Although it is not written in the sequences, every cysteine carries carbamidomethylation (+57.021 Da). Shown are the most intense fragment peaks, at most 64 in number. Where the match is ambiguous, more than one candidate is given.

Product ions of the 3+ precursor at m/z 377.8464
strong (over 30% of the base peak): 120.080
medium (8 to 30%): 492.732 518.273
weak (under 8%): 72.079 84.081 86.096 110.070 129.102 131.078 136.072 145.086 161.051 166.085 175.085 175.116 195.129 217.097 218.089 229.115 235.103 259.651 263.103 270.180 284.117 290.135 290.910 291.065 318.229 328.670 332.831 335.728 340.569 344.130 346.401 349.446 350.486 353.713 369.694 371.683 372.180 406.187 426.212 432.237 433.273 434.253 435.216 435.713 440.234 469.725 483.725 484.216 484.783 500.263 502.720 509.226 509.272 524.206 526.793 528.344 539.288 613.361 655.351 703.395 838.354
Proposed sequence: no peptide assigned

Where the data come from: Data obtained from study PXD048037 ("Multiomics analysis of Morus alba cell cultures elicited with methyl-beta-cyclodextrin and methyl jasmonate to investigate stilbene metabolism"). The origin of the sample is Morus alba. The sample: material: suspension culture cells; extract: total protein, phenol extraction, tryptic digest. Digested with trypsin. Fragmentation by CID; spectra measured on 6550 iFunnel Q-TOF LC/MS.